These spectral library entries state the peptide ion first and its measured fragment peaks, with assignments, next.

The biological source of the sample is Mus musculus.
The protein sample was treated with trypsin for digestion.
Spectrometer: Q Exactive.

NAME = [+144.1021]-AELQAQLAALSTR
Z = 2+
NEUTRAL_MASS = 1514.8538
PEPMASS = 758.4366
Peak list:
mz:546.263 relInt:100 | mz:175.119 relInt:85 ion:y1 | mz:145.108 relInt:68 ion:whole tag | mz:645.336 relInt:66 | mz:136.076 relInt:48 | mz:617.342 relInt:45 |
mz:291.214 relInt:40 | mz:345.189 relInt:37 ion:b2 | mz:930.536 relInt:33 ion:y9 | mz:1058.595 relInt:32 ion:y10 | mz:110.071 relInt:31 | mz:586.331 relInt:29 ion:b4 |
mz:1371.778 relInt:29 | mz:458.272 relInt:27 ion:b3 | mz:216.146 relInt:24 ion:b1 | mz:344.180 relInt:22 | mz:281.051 relInt:21 | mz:258.194 relInt:21 |
mz:619.362 relInt:20 | mz:1370.803 relInt:18 | mz:299.061 relInt:18 | mz:158.092 relInt:18 ion:y1-17 | mz:120.081 relInt:17 | mz:859.499 relInt:17 ion:y8 |
mz:188.151 relInt:17 ion:a1 | mz:1171.678 relInt:17 ion:y11 | mz:227.103 relInt:17 | mz:430.278 relInt:16 ion:a3 | mz:516.279 relInt:16 | mz:848.442 relInt:15 |
mz:246.157 relInt:15 | mz:274.152 relInt:15 | mz:664.386 relInt:15 | mz:345.224 relInt:14 | mz:1065.601 relInt:14 | mz:221.084 relInt:14 |
mz:341.017 relInt:14 | mz:451.180 relInt:14 | mz:310.186 relInt:13 | mz:355.070 relInt:13 | mz:629.365 relInt:13 | mz:245.125 relInt:13 |
mz:785.426 relInt:12 ion:b6 | mz:1300.720 relInt:12 ion:y12 | mz:774.353 relInt:12 | mz:618.356 relInt:12 ion:y6 | mz:317.194 relInt:12 ion:a2 | mz:731.442 relInt:12 ion:y7 |
mz:1372.761 relInt:12 | mz:133.061 relInt:12 | mz:322.130 relInt:12 | mz:404.297 relInt:12 | mz:159.092 relInt:11 | mz:217.133 relInt:11 |
mz:359.027 relInt:11 | mz:455.271 relInt:10 | mz:657.367 relInt:10 ion:b5 | mz:357.261 relInt:10 | mz:547.321 relInt:10 ion:y5 | mz:349.121 relInt:10 |
mz:415.035 relInt:10 | mz:133.043 relInt:10 | mz:149.045 relInt:9 | mz:273.168 relInt:9
Confidence: 99%

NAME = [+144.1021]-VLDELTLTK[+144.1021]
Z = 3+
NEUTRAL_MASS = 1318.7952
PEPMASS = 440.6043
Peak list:
mz:392.263 relInt:100 ion:y2 | mz:472.289 relInt:80 ion:b3 | mz:601.332 relInt:79 ion:b4 | mz:557.319 relInt:62 | mz:291.215 relInt:59 ion:y1 | mz:145.108 relInt:47 ion:whole tag |
mz:580.285 relInt:41 | mz:244.177 relInt:39 ion:b1 | mz:201.123 relInt:34 | mz:505.347 relInt:34 ion:y3 | mz:136.076 relInt:32 | mz:175.119 relInt:28 |
mz:240.098 relInt:28 | mz:120.081 relInt:22 | mz:187.144 relInt:20 ion:LT-28 internal | mz:452.226 relInt:19 | mz:469.253 relInt:19 | mz:374.252 relInt:16 ion:y2-18 |
mz:216.183 relInt:16 ion:a1 | mz:129.066 relInt:16 | mz:606.394 relInt:15 ion:y4 | mz:413.152 relInt:15 | mz:573.336 relInt:15 ion:a4 | mz:651.324 relInt:15 |
mz:284.139 relInt:15 | mz:714.418 relInt:14 ion:b5 | mz:312.155 relInt:14 | mz:212.103 relInt:12 | mz:357.261 relInt:12 ion:b2 | mz:308.160 relInt:12 |
mz:423.186 relInt:11 | mz:110.071 relInt:11 | mz:256.144 relInt:11 | mz:402.247 relInt:10 | mz:424.230 relInt:10 | mz:797.454 relInt:10 ion:b6-18 |
mz:460.267 relInt:9 | mz:154.048 relInt:9 | mz:155.064 relInt:8 | mz:102.055 relInt:8 ion:Imm-E | mz:197.129 relInt:8 ion:LT-18 internal | mz:266.670 relInt:8 |
mz:487.340 relInt:8 ion:y3-18 | mz:621.349 relInt:7 | mz:215.139 relInt:7 ion:LT internal | mz:279.163 relInt:7 | mz:599.326 relInt:7 | mz:166.086 relInt:7 |
mz:325.187 relInt:6 | mz:552.290 relInt:6 | mz:470.284 relInt:6 | mz:588.385 relInt:6 ion:y4-18 | mz:736.375 relInt:6 | mz:101.071 relInt:6 |
mz:274.187 relInt:6 ion:y1-17 | mz:156.054 relInt:6 | mz:390.259 relInt:5 | mz:158.092 relInt:5 | mz:260.137 relInt:5 | mz:540.293 relInt:5 |
mz:159.091 relInt:5 | mz:374.288 relInt:5 | mz:228.051 relInt:5 | mz:173.128 relInt:5
Confidence: 99%

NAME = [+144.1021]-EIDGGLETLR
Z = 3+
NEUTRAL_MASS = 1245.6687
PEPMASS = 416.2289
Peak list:
mz:175.119 relInt:100 ion:y1 | mz:518.293 relInt:63 ion:y4 | mz:616.305 relInt:61 ion:b5 | mz:120.081 relInt:47 | mz:389.250 relInt:45 ion:y3 | mz:274.152 relInt:44 ion:b1 |
mz:291.215 relInt:43 | mz:145.108 relInt:42 ion:whole tag | mz:136.076 relInt:42 | mz:500.283 relInt:32 ion:y4-18 | mz:502.263 relInt:31 ion:b3 | mz:373.219 relInt:30 |
mz:559.284 relInt:28 ion:b4 | mz:280.212 relInt:27 | mz:110.071 relInt:26 | mz:159.091 relInt:25 | mz:158.092 relInt:25 ion:y1-17 | mz:387.236 relInt:24 ion:b2 |
mz:244.177 relInt:24 | mz:345.225 relInt:23 | mz:288.203 relInt:23 ion:y2 | mz:454.278 relInt:22 | mz:246.156 relInt:21 ion:a1 | mz:294.209 relInt:21 |
mz:686.456 relInt:21 | mz:475.240 relInt:21 | mz:271.176 relInt:18 ion:y2-17 | mz:378.247 relInt:18 | mz:270.053 relInt:16 | mz:102.055 relInt:13 ion:Imm-E |
mz:187.144 relInt:13 ion:TL-28 internal | mz:345.976 relInt:13 | mz:588.318 relInt:13 | mz:573.376 relInt:11 | mz:216.182 relInt:11 | mz:631.377 relInt:11 ion:y5 |
mz:143.118 relInt:10 | mz:215.139 relInt:10 ion:TL internal | mz:274.084 relInt:10 | mz:316.193 relInt:10 ion:y5^2 | mz:258.193 relInt:10 | mz:327.966 relInt:10 |
mz:404.263 relInt:9 | mz:130.065 relInt:9 | mz:515.295 relInt:9 | mz:444.257 relInt:8 | mz:156.113 relInt:8 | mz:359.757 relInt:8 |
mz:336.755 relInt:7 | mz:388.234 relInt:7 | mz:359.239 relInt:7 ion:a2 | mz:644.337 relInt:7 | mz:444.294 relInt:7 | mz:598.295 relInt:6 ion:b5-18 |
mz:272.134 relInt:6 | mz:145.114 relInt:6 | mz:289.161 relInt:6 | mz:484.251 relInt:6 ion:b3-18 | mz:216.146 relInt:6 | mz:587.411 relInt:6 |
mz:317.181 relInt:6 | mz:213.087 relInt:6 | mz:175.086 relInt:6 | mz:112.087 relInt:5 ion:Imm-R-17
Confidence: 99%

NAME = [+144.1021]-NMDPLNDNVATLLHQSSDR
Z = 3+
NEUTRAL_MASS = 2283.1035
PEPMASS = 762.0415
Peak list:
mz:505.220 relInt:100 ion:b3 | mz:729.326 relInt:35 ion:y6 | mz:1127.581 relInt:35 ion:y10 | mz:175.119 relInt:33 ion:y1 | mz:291.215 relInt:29 | mz:120.081 relInt:29 |
mz:842.412 relInt:29 ion:y7 | mz:1056.545 relInt:26 ion:y9 | mz:715.358 relInt:26 ion:b5 | mz:602.273 relInt:21 ion:b4 | mz:592.269 relInt:21 ion:y5 | mz:1058.468 relInt:21 ion:b8 |
mz:478.743 relInt:21 | mz:110.071 relInt:20 ion:Imm-H | mz:362.171 relInt:18 | mz:955.494 relInt:16 ion:y8 | mz:944.427 relInt:16 ion:b7 | mz:478.242 relInt:15 |
mz:528.276 relInt:15 | mz:390.283 relInt:14 | mz:464.210 relInt:13 ion:y4 | mz:344.160 relInt:13 | mz:637.824 relInt:13 | mz:387.188 relInt:13 |
mz:259.152 relInt:12 ion:b1 | mz:230.077 relInt:12 ion:ND internal | mz:572.801 relInt:11 | mz:145.109 relInt:11 ion:whole tag | mz:487.748 relInt:11 | mz:440.214 relInt:10 ion:DPLN internal |
mz:365.167 relInt:10 ion:y6^2 | mz:637.324 relInt:10 | mz:829.400 relInt:10 ion:b6 | mz:932.521 relInt:10 | mz:461.239 relInt:9 | mz:487.246 relInt:9 |
mz:266.126 relInt:8 ion:HQ internal | mz:931.515 relInt:8 | mz:390.193 relInt:8 ion:b2 | mz:774.372 relInt:8 | mz:527.777 relInt:8 | mz:579.271 relInt:8 |
mz:554.256 relInt:8 ion:PLNDN internal | mz:516.271 relInt:7 | mz:636.821 relInt:7 | mz:521.325 relInt:7 | mz:458.275 relInt:7 | mz:575.243 relInt:7 ion:y5-17 |
mz:443.731 relInt:7 | mz:887.459 relInt:7 | mz:773.370 relInt:7 | mz:646.313 relInt:7 | mz:304.162 relInt:7 | mz:215.139 relInt:7 ion:TL internal |
mz:136.076 relInt:6 | mz:712.301 relInt:6 ion:y6-17 | mz:183.149 relInt:6 | mz:251.150 relInt:6 ion:LH internal | mz:645.313 relInt:6 | mz:169.097 relInt:6 |
mz:133.043 relInt:6 | mz:344.121 relInt:5 ion:NDN internal | mz:501.280 relInt:5 | mz:1109.568 relInt:5 ion:y10-18
Confidence: 99%

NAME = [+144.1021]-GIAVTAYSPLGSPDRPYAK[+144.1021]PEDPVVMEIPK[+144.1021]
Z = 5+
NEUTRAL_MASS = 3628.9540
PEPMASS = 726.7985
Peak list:
mz:388.268 relInt:100 ion:y2 | mz:386.252 relInt:38 ion:b3 | mz:136.076 relInt:37 ion:Imm-Y | mz:291.215 relInt:35 ion:y1 | mz:485.321 relInt:21 ion:b4 | mz:834.430 relInt:18 |
mz:568.358 relInt:18 ion:b5-18 | mz:858.788 relInt:17 ion:b22^3 | mz:657.405 relInt:15 ion:b6 | mz:639.396 relInt:13 ion:b6-18 | mz:315.215 relInt:10 ion:b2 | mz:586.369 relInt:10 ion:b5 |
mz:145.108 relInt:10 ion:whole tag | mz:729.361 relInt:9 | mz:110.071 relInt:8 | mz:877.945 relInt:8 | mz:442.315 relInt:7 | mz:183.149 relInt:7 ion:PL-28 internal |
mz:261.090 relInt:7 ion:ME internal | mz:194.638 relInt:7 ion:y2^2 | mz:1045.520 relInt:6 | mz:501.353 relInt:6 ion:y3 | mz:785.903 relInt:6 | mz:287.219 relInt:6 ion:a2 |
mz:1308.669 relInt:6 | mz:343.246 relInt:6 | mz:176.092 relInt:5 | mz:358.258 relInt:5 ion:a3 | mz:457.326 relInt:5 ion:a4 | mz:197.128 relInt:5 ion:PV internal |
mz:959.480 relInt:5 | mz:820.473 relInt:5 ion:b7 | mz:551.295 relInt:4 | mz:664.374 relInt:4 | mz:175.119 relInt:4 | mz:202.130 relInt:4 ion:b1 |
mz:924.160 relInt:4 ion:b24^3 | mz:932.492 relInt:4 | mz:102.055 relInt:4 ion:Imm-E | mz:663.868 relInt:4 | mz:1180.614 relInt:4 | mz:273.168 relInt:4 |
mz:120.081 relInt:4 | mz:444.258 relInt:4 | mz:104.053 relInt:4 ion:Imm-M | mz:207.124 relInt:4 | mz:907.505 relInt:4 ion:b8 | mz:211.144 relInt:4 ion:PL internal |
mz:169.133 relInt:4 ion:PV-28 internal | mz:889.493 relInt:4 ion:b8-18 | mz:776.912 relInt:3 | mz:579.840 relInt:3 | mz:291.119 relInt:3 | mz:301.199 relInt:3 |
mz:825.424 relInt:3 | mz:891.139 relInt:3 ion:b23^3 | mz:228.182 relInt:3 | mz:130.086 relInt:3 | mz:370.257 relInt:3 ion:y2-18 | mz:342.129 relInt:3 ion:PED internal |
mz:761.434 relInt:3 ion:y5 | mz:1067.526 relInt:3 | mz:1095.053 relInt:3 | mz:1069.548 relInt:3
Confidence: 99%